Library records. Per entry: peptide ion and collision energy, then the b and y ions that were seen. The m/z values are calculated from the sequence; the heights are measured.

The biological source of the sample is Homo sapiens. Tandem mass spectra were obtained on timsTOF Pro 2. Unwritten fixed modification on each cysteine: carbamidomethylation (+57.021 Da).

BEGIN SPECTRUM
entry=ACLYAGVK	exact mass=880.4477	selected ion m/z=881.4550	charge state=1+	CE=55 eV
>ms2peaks
- 246.181   492 (y2)
- 303.203   357 (y3)
- 345.159   1000 (b3)
- 374.240   643 (y4)
- 508.222   408 (b4)
- 537.303   441 (y5)
- 579.260   201 (b5)
- 636.281   240 (b6)
- 650.387   201 (y6)
- 735.349   235 (b7)
END SPECTRUM

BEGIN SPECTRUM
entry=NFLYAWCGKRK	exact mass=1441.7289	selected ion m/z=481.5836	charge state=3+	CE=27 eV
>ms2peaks
- 375.203   180 (b3)
- 453.242   349 (y7++)
- 488.330   364 (y4)
- 534.774   1000 (y8++)
- 591.316   479 (y9++)
- 609.303   418 (b5)
- 648.361   215 (y5)
- 834.440   287 (y6)
- 905.477   498 (y7)
END SPECTRUM

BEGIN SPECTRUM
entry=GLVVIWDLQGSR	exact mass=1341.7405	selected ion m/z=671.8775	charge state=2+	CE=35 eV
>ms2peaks
- 369.250   585 (b4)
- 447.231   1000 (y4)
- 675.342   415 (y6)
- 861.421   469 (y7)
- 974.505   687 (y8)
- 1073.574   864 (y9)
- 1081.604   231 (b10)
END SPECTRUM

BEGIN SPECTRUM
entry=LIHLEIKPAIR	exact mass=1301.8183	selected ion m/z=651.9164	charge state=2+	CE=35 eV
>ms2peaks
- 364.234   638 (b3)
- 456.293   1000 (y4)
- 477.318   674 (b4)
- 584.388   283 (y5)
- 606.361   775 (b5)
- 697.472   688 (y6)
- 719.445   500 (b6)
- 826.515   674 (y7)
- 847.540   370 (b7)
- 939.599   398 (y8)
- 1076.657   72 (y9)
END SPECTRUM

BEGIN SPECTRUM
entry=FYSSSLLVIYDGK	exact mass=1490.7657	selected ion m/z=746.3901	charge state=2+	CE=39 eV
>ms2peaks
- 319.161   902 (y3)
- 572.235   1000 (b5)
- 595.309   524 (y5)
- 920.545   369 (y8)
- 1007.577   74 (y9)
- 1094.609   459 (y10)
- 1181.641   688 (y11)
END SPECTRUM

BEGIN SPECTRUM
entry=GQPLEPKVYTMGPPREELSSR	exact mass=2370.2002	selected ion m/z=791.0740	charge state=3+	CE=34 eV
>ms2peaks
- 396.224   303 (b4)
- 462.267   201 (y4)
- 525.267   315 (b5)
- 535.783   199 (y9++)
- 591.310   121 (y5)
- 720.352   85 (y6)
- 761.870   204 (y13++)
- 811.404   299 (y14++)
- 826.435   107 (b15++)
- 876.453   235 (y7)
- 890.956   155 (b16++)
- 923.978   1000 (y16++)
- 955.477   252 (b17++)
- 988.499   384 (y17++)
- 1045.041   238 (y18++)
- 1055.536   223 (b19++)
- 1093.567   386 (y19++)
- 1099.052   197 (b20++)
- 1127.580   56 (y10)
- 1244.634   68 (b11)
- 1301.656   138 (b12)
- 1359.669   163 (y12)
- 1621.800   87 (y14)
END SPECTRUM

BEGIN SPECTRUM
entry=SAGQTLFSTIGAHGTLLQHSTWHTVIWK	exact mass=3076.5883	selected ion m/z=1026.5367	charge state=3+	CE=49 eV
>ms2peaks
- 545.345   331 (y4)
- 558.288   750 (b6)
- 646.392   228 (y5)
- 972.516   699 (y16++)
- 1036.545   1000 (y18++)
- 1070.578   456 (y8)
- 1093.087   750 (y19++)
- 1143.611   625 (y20++)
- 1157.610   294 (y9)
- 1187.127   809 (y21++)
- 1260.661   463 (y22++)
- 1317.203   412 (y23++)
END SPECTRUM

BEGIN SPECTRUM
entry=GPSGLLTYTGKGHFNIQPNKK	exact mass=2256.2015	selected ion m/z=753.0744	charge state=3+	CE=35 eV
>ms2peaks
- 412.219   419 (b5)
- 525.303   500 (b6)
- 626.351   566 (b7)
- 684.381   919 (y12++)
- 734.905   801 (y13++)
- 789.414   625 (b8)
- 816.436   750 (y14++)
- 866.960   824 (y15++)
- 923.502   566 (y16++)
- 980.044   1000 (y17++)
- 1008.555   882 (y18++)
- 1052.071   66 (y19++)
- 1056.055   544 (b20++)
END SPECTRUM